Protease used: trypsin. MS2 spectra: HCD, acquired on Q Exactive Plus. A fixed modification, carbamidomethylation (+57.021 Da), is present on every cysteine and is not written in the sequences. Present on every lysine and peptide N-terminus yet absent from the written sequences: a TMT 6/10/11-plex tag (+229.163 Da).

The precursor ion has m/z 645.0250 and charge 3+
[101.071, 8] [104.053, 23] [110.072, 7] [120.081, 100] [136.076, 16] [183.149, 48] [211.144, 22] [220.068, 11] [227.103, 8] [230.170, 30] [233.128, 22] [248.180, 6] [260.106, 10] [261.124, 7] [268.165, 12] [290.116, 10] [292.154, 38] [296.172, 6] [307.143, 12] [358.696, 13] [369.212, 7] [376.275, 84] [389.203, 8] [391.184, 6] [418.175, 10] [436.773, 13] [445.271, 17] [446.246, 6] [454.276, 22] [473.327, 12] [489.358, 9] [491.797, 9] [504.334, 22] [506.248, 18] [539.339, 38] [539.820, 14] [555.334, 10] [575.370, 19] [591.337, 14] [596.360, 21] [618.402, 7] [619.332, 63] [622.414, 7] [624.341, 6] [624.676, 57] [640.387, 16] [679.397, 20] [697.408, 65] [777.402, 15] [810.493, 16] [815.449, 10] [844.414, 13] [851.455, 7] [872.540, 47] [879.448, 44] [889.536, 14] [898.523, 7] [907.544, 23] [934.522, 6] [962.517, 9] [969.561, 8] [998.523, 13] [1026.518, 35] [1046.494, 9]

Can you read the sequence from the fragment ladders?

The precursor ion (m/z 645.0250, charge 3+) has a neutral mass of 1932.053 Da.

y series | from C-terminus | start H2O + H+ (19.018):
y1 376.275: +357.257 = K(+229.16)
y2 539.339: +163.064 = Y
y3 640.387: +101.048 = T
y4 697.408: +57.021 = G
y5 810.493: +113.085 = L/I
y6 907.544: +97.051 = P
Last y ion to MH+: 1025.52 = a gap, not read here

b ions: N-terminus first, starting mass one proton (1.007):
b2 506.248: +505.241 = a mass that would fit E + M(+15.99), after taking off the terminal +229.16
b3 619.332: +113.084 = L/I
b5 879.448: +260.116 = a mass that would fit L/I + M(+15.99), or P + Y
b6 1026.518: +147.070 = F

Reading, N- to C-terminus: [505.241 Da]L[260.116 Da]FPLGTYK (unresolved stretches are given as masses). Each L may be isoleucine.

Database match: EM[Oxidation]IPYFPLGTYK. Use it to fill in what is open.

505.241 = [TMT6plex]-EM[Oxidation] (calculated 505.241)
260.116 = PY (calculated 260.116)
The whole peptide comes to 1932.047 Da, against 1932.053 measured.

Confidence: almost certain, 99%
Peak assignments:
- 376.275: y1
- 539.339: y2
- 640.387: y3
- 697.408: y4
- 810.493: y5
- 907.544: y6
- 454.276: y6 2+
- 506.248: b2
- 619.332: b3
- 879.448: b5
- 1026.518: b6
- 679.397: y4-H2O
- 889.536: y6-H2O
- 445.271: y6-H2O 2+
- 555.334: b3-CH4SO
- 815.449: b5-CH4SO
- 962.517: b6-CH4SO
- 591.337: a3
- 851.455: a5
- 998.523: a6
- 183.149: IP-CO internal
- 211.144: IP internal
- 233.128: PY-CO internal
- 261.124: PY internal
- 268.165: PLG internal
- 369.212: PLGT internal
- 104.053: immonium M
- 120.081: immonium F
- 136.076: immonium Y
- 230.170: cleaved tag